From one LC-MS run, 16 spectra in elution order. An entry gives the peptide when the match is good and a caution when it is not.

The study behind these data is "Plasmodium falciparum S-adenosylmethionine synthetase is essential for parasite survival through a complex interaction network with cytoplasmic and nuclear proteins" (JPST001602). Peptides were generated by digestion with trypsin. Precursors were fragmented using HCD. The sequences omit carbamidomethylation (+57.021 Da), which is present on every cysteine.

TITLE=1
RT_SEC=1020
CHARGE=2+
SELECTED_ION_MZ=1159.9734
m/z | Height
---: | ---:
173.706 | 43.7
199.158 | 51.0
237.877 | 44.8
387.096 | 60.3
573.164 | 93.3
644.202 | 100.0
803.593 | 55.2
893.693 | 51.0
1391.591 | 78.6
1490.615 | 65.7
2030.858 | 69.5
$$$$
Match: CQ(-nh3)DGEAANVEENEENEKNEK (0.35)
Ion assignments: 644.202 = b6, 573.164 = b5, 1391.591 = y11, 2030.858 = y18-NH3, 387.096 = b3

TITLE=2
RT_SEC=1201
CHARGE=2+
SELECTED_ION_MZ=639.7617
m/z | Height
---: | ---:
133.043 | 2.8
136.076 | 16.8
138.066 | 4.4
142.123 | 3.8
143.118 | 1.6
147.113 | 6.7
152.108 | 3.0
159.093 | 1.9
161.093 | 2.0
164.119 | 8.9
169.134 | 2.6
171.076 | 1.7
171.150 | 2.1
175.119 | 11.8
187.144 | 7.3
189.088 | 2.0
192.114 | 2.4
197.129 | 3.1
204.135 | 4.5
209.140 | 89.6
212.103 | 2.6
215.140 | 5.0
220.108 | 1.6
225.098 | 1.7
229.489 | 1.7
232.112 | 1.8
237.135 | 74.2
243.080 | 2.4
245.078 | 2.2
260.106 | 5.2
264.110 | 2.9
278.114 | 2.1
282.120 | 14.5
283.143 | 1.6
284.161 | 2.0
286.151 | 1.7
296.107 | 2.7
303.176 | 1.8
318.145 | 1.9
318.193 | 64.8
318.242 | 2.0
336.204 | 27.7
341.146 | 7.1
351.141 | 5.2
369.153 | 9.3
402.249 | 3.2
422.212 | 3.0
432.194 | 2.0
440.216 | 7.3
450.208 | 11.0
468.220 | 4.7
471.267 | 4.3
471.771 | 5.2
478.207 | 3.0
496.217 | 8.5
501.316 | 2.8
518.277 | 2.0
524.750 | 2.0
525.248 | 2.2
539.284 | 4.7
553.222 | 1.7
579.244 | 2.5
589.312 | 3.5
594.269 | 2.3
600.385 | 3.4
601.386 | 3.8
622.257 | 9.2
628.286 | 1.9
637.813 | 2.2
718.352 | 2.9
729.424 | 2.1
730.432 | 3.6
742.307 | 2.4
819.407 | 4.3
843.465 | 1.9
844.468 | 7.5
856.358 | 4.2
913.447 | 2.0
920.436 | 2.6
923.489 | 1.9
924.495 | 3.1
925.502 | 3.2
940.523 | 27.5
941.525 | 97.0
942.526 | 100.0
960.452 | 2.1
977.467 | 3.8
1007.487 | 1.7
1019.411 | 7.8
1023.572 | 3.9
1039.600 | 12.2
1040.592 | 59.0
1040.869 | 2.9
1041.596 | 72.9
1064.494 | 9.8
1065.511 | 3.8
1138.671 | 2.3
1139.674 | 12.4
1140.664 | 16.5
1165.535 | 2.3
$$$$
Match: VCYNYEMN(deam)GK (0.65)
Ion assignments: 136.076 = Imm-Y, 450.208 = y4, 1019.411 = y8, 147.113 = y1, 260.106 = b2, 204.135 = y2, 856.358 = y7, 133.043 = Imm-C(cam), 579.244 = y5, 742.307 = y6, 432.194 = y4-H2O, 232.112 = a2

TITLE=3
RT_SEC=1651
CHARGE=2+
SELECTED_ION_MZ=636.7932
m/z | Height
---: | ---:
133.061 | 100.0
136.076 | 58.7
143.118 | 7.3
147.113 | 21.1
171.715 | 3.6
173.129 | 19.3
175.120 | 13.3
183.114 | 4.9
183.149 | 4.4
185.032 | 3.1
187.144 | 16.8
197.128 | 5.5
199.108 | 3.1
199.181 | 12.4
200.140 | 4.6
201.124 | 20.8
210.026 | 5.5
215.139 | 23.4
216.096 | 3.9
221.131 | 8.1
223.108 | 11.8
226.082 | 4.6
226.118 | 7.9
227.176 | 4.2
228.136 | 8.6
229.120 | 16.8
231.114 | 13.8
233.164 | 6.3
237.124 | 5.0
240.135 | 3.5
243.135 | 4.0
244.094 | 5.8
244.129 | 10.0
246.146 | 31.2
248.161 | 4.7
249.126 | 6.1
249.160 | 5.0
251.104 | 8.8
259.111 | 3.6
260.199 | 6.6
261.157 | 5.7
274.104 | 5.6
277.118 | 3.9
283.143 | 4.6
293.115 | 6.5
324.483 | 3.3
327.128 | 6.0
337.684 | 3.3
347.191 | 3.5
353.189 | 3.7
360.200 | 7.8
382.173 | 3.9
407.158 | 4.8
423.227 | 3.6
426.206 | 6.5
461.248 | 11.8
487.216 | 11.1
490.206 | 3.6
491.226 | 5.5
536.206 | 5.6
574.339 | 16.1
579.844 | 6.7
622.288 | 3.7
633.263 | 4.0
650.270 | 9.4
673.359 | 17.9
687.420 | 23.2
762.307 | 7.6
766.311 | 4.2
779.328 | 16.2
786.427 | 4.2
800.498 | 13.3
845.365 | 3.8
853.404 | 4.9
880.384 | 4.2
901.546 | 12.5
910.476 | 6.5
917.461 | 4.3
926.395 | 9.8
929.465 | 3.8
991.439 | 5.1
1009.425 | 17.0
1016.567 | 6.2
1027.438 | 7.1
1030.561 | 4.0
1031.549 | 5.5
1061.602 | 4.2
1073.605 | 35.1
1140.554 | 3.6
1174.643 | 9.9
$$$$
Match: DKNEYEFTLN (0.99)
Ion assignments: 133.061 = y1, 136.076 = Imm-Y, 246.146 = y2, 1009.425 = b8-H2O, 229.120 = y2-NH3, 779.328 = b6, 487.216 = b4, 244.129 = b2, 926.395 = b7, 228.136 = y2-H2O, 226.118 = b2-H2O, 1027.438 = b8, 407.158 = internal NEY, 347.191 = y3

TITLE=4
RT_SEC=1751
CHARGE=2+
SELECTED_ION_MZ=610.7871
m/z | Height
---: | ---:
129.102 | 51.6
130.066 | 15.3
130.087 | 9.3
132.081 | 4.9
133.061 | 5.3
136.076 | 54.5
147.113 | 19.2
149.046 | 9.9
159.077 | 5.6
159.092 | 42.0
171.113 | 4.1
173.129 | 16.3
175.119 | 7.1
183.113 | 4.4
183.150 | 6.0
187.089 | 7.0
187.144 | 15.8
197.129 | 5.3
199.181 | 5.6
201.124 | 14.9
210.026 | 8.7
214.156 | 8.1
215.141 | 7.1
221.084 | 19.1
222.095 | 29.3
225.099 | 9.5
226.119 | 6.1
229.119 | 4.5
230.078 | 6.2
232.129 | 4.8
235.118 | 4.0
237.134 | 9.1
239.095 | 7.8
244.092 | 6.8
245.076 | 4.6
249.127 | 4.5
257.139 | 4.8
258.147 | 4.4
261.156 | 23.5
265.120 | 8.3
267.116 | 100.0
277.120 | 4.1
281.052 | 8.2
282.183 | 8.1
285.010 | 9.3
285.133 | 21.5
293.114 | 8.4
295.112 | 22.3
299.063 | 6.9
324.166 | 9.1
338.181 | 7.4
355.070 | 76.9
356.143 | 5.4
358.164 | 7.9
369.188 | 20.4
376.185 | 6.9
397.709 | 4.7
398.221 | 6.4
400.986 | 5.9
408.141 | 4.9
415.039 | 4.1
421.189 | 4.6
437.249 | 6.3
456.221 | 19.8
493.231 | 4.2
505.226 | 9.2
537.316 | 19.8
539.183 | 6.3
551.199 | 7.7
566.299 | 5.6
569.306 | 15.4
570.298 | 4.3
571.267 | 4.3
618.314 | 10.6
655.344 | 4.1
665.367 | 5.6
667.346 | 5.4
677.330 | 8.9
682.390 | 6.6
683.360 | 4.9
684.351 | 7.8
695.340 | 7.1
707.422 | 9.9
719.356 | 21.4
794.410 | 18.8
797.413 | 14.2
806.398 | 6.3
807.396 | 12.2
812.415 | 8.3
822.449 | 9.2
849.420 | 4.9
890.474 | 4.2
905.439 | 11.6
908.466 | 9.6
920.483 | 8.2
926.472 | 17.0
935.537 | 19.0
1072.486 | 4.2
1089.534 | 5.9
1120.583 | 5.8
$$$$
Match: MYEDILSHVN (0.99)
Ion assignments: 267.116 = a2, 136.076 = Imm-Y, 295.112 = b2, 369.188 = y3, 456.221 = y4, 926.472 = y8, 569.306 = y5, 797.413 = y7, 324.166 = internal SHV, 358.164 = internal EDI, 338.181 = internal LSH, 682.390 = y6, 437.249 = internal LSHV, 539.183 = b4, 1089.534 = y9, 665.367 = y6-NH3, 133.061 = y1, 408.141 = internal YED, 232.129 = y2, 1072.486 = y9-NH3

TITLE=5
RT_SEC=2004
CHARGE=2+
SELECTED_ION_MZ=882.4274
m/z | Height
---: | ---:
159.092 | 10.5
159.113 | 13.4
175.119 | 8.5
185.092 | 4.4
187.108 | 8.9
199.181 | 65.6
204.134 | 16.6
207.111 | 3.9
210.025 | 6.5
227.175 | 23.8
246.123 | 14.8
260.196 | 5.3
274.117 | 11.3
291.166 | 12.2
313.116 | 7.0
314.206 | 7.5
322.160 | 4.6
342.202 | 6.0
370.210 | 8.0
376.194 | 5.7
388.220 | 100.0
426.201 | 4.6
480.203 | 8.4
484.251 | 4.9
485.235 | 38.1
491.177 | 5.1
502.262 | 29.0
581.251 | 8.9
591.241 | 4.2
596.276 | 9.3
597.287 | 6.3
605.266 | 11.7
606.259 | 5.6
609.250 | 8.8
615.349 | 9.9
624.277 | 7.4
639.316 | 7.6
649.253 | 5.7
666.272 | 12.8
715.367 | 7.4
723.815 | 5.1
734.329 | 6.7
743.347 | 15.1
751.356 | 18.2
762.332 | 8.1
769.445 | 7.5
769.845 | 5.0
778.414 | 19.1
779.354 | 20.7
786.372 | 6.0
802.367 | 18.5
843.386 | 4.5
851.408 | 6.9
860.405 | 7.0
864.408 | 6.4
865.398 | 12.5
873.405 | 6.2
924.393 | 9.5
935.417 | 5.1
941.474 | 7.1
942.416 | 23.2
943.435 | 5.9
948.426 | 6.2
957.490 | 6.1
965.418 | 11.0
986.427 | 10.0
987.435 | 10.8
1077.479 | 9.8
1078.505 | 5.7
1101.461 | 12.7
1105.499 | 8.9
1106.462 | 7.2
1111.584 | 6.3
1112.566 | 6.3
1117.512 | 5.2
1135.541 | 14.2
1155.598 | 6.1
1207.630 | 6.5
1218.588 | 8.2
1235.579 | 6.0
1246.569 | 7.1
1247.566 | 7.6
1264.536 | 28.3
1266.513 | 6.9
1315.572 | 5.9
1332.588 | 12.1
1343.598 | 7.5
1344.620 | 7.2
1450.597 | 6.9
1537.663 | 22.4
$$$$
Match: LLDNETLYYLNPSGK with an aluminium ion in place of three protons (+23.958 Da); the site is not settled (0.90)
Ion assignments: 388.220 = y4, 199.181 = a2, 485.235 = y5-NH3, 502.262 = y5, 227.175 = b2, 1537.663 = y13, 778.414 = y7, 204.134 = y2, 291.166 = y3, 987.435 = b8 M+1, 986.427 = b8, 615.349 = y6, 581.251 = a5, 187.108 = y2-NH3, 609.250 = b5, 480.203 = b4, 370.210 = y4-H2O, 941.474 = y8, 873.405 = prec-H2O(2+), 1155.598 = y10, 484.251 = y5-H2O, 185.092 = internal PS, 591.241 = b5-H2O

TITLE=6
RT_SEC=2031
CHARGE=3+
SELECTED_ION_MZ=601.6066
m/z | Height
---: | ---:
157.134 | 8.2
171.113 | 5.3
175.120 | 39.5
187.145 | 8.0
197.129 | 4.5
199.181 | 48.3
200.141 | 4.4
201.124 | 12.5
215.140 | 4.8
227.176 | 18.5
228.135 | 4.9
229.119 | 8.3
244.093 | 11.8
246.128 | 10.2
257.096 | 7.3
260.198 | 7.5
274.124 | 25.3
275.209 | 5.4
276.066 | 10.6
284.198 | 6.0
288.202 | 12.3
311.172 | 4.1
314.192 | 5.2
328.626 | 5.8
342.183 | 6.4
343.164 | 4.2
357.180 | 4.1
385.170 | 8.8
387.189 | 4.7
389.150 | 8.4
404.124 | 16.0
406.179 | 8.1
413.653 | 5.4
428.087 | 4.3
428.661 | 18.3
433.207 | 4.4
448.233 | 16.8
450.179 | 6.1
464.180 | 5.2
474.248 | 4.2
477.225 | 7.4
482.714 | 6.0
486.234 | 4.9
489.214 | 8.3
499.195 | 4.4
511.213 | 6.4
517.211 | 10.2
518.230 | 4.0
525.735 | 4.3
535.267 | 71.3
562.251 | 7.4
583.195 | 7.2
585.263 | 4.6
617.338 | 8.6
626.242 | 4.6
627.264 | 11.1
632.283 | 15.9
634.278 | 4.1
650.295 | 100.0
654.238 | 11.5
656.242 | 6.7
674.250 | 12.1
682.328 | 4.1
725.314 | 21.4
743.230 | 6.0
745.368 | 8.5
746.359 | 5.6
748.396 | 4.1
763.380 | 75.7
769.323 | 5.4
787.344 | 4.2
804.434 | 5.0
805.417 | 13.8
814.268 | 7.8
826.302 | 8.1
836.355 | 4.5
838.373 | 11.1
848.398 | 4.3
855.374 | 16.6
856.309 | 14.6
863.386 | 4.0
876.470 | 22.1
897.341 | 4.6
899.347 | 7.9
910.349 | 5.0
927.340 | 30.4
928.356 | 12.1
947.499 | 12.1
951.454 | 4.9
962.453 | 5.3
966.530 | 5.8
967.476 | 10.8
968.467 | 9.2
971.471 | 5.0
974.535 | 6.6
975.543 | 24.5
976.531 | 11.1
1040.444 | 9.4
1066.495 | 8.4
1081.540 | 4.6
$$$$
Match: ICDQISDAILDSCLR and an aluminium ion in place of three protons (+23.958 Da), position not fixed by the fragments (0.90)
Ion assignments: 650.295 = y5, 763.380 = y6, 535.267 = y4, 199.181 = internal IL-CO, 175.120 = y1, 927.340 = b8, 274.124 = b2, 876.470 = y7, 227.176 = internal IL, 448.233 = y3, 404.124 = internal CDQ, 632.283 = y5-H2O, 856.309 = b7, 201.124 = internal IS, 288.202 = y2, 947.499 = y8, 244.093 = internal DQ, 276.066 = internal CD, 246.128 = a2, 517.211 = b4, 1040.444 = b9, 745.368 = y6-H2O, 389.150 = b3, 229.119 = internal LD, 489.214 = a4, 899.347 = a8, 746.359 = y6-NH3, 836.355 = y14-H2O(2+), 499.195 = b4-H2O, 474.248 = y8(2+), 357.180 = internal DQI, 518.230 = y4-NH3

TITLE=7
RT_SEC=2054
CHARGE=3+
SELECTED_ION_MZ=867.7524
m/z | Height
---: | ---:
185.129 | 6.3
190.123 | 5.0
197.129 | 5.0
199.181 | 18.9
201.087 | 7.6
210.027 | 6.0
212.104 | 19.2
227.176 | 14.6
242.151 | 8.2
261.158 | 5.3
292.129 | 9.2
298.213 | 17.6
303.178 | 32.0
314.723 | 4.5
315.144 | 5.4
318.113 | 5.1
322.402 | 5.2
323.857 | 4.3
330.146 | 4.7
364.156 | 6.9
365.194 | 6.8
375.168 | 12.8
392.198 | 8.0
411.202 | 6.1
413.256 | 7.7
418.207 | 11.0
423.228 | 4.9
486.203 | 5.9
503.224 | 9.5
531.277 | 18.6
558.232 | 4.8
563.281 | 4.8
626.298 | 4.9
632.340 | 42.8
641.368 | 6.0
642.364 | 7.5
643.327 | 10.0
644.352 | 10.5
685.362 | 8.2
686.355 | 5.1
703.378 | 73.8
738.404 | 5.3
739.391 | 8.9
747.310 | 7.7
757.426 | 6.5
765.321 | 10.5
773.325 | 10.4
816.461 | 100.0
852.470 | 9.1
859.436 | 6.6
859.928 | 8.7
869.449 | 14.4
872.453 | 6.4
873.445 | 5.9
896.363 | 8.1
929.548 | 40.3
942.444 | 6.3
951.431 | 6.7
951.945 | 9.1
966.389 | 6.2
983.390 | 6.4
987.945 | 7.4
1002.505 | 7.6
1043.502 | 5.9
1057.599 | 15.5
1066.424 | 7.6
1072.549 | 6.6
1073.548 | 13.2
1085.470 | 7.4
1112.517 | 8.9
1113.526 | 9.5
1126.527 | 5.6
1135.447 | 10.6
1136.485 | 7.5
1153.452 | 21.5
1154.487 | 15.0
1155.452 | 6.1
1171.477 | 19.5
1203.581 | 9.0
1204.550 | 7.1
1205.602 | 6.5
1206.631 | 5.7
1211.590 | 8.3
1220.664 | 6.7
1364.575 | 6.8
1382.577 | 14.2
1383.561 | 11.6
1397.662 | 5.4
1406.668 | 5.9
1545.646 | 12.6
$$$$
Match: VHQVGQGAYGDVWMAEDIINNQR selected as M+1 (0.90)
Ion assignments: 303.178 = y2, 1073.548 = y9 M+1, 644.352 = y5, 1113.526 = b11 M+1, 1203.581 = y10, 1112.517 = b11, 1211.590 = b12, 1204.550 = b22-H2O(2+), 365.194 = b3, 1072.549 = y9, 757.426 = y6, 872.453 = y7, 1397.662 = b13

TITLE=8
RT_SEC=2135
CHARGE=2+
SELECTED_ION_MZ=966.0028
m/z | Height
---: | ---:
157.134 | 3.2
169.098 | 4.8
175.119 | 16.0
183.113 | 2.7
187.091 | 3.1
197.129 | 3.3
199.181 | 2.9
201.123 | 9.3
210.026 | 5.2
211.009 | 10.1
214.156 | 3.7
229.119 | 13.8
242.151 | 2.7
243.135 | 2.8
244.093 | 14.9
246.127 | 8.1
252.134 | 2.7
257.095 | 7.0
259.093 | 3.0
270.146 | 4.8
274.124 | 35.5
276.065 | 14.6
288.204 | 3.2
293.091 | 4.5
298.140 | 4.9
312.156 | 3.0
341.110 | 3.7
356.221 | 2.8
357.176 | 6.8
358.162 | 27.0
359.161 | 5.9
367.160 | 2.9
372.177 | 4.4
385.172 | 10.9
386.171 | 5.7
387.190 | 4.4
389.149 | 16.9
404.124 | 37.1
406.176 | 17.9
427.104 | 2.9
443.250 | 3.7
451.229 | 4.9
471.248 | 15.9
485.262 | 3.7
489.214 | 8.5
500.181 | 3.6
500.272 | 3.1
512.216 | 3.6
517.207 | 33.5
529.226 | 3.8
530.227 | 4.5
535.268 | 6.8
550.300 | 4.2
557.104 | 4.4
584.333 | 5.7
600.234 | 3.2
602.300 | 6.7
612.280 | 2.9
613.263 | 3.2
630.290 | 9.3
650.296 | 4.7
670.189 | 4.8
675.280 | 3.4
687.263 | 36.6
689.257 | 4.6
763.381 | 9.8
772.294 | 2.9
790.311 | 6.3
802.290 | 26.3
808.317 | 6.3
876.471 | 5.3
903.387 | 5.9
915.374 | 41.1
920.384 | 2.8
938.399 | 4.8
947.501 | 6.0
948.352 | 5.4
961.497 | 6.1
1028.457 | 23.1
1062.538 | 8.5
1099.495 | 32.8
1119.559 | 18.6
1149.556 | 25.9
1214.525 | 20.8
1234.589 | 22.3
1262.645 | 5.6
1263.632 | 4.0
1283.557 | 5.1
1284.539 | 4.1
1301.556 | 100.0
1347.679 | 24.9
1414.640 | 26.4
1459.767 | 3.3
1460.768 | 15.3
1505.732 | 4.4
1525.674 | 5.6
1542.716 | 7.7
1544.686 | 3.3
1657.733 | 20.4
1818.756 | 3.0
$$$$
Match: VEEIIIDGTGK(bio)VFER (0.90)
Ion assignments: 358.162 = b3, 1347.679 = y10, 1234.589 = y9, 1119.559 = y8, 175.119 = y1, 471.248 = b4, 1460.768 = y11, 229.119 = b2, 201.123 = a2, 1062.538 = y7, 961.497 = y6, 584.333 = b5, 451.229 = y3, 550.300 = y4, 443.250 = a4

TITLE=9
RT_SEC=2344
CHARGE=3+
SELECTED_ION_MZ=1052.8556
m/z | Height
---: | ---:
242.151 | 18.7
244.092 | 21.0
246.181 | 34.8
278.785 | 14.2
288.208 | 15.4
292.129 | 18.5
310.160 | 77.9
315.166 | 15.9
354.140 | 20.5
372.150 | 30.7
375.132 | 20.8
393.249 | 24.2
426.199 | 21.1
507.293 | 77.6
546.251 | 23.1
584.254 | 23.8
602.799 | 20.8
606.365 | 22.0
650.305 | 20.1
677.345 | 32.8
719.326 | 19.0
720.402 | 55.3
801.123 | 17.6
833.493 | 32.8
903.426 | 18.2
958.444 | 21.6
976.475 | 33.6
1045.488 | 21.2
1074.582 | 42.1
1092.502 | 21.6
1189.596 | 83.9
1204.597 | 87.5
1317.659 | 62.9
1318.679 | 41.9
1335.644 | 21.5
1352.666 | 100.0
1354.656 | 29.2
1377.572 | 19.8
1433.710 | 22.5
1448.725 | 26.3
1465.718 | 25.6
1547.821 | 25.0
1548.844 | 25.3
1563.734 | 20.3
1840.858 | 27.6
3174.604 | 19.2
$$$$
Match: LSNEQFKEDIIMENLYDK(bio)NVNFVK (0.90)
Ion assignments: 1352.666 = y9, 1204.597 = b10, 1189.596 = y8, 507.293 = y4, 1317.659 = b11, 720.402 = y6, 1074.582 = y7, 246.181 = y2, 976.475 = b8, 372.150 = internal NEQ, 1448.725 = b12, 393.249 = y3, 584.254 = internal DK(bio)N, 546.251 = b9(2+), 606.365 = y5, 958.444 = b8-H2O, 1335.644 = y9-NH3, 426.199 = b4-H2O, 244.092 = internal NE, 375.132 = internal MEN, 602.799 = b10(2+), 354.140 = internal NEQ-H2O, 719.326 = b6, 315.166 = b3

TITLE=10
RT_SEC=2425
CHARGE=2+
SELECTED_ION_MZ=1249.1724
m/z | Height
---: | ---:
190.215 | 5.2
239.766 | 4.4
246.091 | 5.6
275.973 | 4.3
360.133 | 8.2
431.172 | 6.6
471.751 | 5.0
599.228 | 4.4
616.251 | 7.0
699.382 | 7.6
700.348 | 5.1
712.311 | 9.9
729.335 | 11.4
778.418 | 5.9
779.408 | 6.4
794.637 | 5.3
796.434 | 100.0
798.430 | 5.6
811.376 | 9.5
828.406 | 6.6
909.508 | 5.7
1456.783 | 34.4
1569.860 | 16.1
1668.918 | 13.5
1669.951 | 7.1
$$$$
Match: NMNAGQLVVLPLYSSLPPAQQQK selected as M+1 (0.99)
Ion assignments: 796.434 = y7, 1456.783 = y13, 1569.860 = y14, 1668.918 = y15, 729.335 = b7, 712.311 = b7-NH3, 811.376 = b8-NH3, 360.133 = b3, 699.382 = y6, 616.251 = b6, 828.406 = b8, 431.172 = b4, 779.408 = y7-NH3, 909.508 = y8, 246.091 = b2, 599.228 = b6-NH3

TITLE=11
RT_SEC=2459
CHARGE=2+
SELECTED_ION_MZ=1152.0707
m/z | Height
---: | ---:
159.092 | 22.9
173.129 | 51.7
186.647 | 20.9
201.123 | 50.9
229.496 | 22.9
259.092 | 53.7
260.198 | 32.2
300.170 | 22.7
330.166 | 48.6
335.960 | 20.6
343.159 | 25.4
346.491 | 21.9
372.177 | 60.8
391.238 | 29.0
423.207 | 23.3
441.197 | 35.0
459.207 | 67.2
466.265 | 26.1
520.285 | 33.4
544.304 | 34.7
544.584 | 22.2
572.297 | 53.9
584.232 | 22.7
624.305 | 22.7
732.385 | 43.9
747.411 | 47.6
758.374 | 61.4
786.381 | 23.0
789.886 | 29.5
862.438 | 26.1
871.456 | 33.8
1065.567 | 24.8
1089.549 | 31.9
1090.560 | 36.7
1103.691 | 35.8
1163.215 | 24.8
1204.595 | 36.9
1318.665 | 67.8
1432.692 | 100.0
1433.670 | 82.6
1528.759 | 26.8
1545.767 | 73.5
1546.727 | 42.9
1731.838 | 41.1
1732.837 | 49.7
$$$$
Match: SLEELWLNNN(deam)NIDNLEMIK (0.55) or SLEELWLNNNN(deam)IDNLEMIK (0.35)
Too few site-determining ions to place the modification firmly.
Ion assignments, taking the likeliest candidate: 1432.692 = y12, 1545.767 = y13, 459.207 = b4, 758.374 = b6, 372.177 = internal LEE, 572.297 = b5, 259.092 = internal EE, 173.129 = a2, 201.123 = b2, 1732.837 = y14 M+1, 330.166 = b3, 747.411 = y6, 1731.838 = y14, 1204.595 = y10, 1090.560 = y9 M+1, 441.197 = b4-H2O, 871.456 = b7, 520.285 = y4, 260.198 = y2, 1089.549 = y9, 391.238 = y3, 1528.759 = y13-NH3, 862.438 = y7, 159.092 = Imm-W, 300.170 = internal LW

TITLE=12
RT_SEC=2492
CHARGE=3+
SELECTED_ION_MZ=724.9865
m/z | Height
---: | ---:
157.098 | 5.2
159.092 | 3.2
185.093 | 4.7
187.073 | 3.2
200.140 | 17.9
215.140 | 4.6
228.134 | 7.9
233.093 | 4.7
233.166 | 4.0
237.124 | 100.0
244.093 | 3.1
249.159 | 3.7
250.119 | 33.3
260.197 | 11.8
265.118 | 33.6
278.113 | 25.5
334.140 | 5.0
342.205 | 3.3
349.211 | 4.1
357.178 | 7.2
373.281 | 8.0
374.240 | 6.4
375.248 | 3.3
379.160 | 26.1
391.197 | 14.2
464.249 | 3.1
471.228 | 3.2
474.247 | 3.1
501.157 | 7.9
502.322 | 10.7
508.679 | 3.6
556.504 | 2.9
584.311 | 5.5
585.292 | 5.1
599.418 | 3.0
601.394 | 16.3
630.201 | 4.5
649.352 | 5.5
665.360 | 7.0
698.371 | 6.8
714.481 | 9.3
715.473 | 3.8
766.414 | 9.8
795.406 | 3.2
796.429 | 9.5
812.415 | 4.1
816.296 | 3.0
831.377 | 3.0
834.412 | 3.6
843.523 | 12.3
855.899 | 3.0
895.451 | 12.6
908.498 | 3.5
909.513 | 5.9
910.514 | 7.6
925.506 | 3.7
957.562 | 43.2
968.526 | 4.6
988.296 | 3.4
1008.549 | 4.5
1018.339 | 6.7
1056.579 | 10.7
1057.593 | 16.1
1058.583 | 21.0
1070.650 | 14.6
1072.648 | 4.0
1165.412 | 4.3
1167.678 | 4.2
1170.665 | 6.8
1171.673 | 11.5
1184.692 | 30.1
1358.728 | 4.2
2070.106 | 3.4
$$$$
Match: SPYEEWSDFLETYQNLK with an aluminium ion in place of three protons (+23.958 Da) (unlocalised) (0.40)
Ion assignments: 895.451 = y7, 260.197 = y2, 766.414 = y6, 501.157 = b4, 665.360 = y5, 1018.339 = b8, 374.240 = y3, 157.098 = a2, 185.093 = b2, 630.201 = b5, 1008.549 = y8, 1165.412 = b9, 159.092 = Imm-W

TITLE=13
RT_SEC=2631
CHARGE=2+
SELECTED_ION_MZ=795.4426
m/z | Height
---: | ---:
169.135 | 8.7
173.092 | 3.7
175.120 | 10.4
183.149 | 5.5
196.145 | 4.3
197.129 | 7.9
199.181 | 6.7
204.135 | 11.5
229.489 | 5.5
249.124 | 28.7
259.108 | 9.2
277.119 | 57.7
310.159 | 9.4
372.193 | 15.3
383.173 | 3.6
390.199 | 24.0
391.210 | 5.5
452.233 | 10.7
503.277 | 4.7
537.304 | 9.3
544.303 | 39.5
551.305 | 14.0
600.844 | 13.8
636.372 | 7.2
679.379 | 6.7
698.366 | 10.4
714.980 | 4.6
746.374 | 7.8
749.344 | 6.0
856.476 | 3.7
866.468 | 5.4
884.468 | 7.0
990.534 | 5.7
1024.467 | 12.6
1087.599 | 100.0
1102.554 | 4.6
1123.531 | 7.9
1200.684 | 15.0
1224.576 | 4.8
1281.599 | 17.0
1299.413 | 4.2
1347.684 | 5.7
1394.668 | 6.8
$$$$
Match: EFLLPK(bio)VFSVGK (0.90)
Ion assignments: 1087.599 = y8, 277.119 = b2, 544.303 = y8(2+), 249.124 = a2, 390.199 = b3, 372.193 = b3-H2O, 1200.684 = y9, 551.305 = internal PK(bio)V, 600.844 = y9(2+), 204.135 = y2, 452.233 = internal PK(bio), 698.366 = internal PK(bio)VF, 537.304 = y5, 259.108 = b2-H2O, 636.372 = y6, 884.468 = internal PK(bio)VFSV

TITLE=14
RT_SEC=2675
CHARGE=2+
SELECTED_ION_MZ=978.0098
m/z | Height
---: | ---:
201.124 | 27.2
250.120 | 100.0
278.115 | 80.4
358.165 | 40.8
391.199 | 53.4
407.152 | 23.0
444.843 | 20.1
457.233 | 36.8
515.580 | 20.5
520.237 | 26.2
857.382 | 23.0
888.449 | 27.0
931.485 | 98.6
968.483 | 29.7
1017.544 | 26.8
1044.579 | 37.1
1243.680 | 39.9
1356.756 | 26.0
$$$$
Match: NYIEYNILPYYFLTK selected as M+1 (0.90)
Ion assignments: 250.120 = a2, 931.485 = y7, 278.115 = b2, 391.199 = b3, 1044.579 = y8, 520.237 = b4

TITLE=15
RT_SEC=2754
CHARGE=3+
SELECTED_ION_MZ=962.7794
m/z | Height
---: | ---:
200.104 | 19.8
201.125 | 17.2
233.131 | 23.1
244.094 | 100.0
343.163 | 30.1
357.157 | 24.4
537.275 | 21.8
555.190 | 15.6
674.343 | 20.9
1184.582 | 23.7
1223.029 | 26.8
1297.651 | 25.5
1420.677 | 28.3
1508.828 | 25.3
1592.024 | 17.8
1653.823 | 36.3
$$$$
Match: DQVVGWFCSGSELSELSCAVHGWFK selected as M+1 (0.60)
Ion assignments: 244.094 = b2, 343.163 = b3, 1420.677 = y12, 537.275 = y4, 674.343 = y5, 201.125 = internal LS

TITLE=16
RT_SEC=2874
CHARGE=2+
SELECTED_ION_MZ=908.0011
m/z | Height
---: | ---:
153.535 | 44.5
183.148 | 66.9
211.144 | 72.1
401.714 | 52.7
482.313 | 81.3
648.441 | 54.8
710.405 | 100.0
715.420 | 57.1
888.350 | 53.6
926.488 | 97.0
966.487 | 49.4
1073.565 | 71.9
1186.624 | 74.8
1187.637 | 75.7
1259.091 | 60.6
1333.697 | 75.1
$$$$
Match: SALPLFLFSEPMPPLR (0.90)
Ion assignments: 710.405 = y6, 926.488 = y8, 482.313 = y4, 1187.637 = y10 M+1, 1333.697 = b12, 1186.624 = y10, 211.144 = internal LP, 1073.565 = y9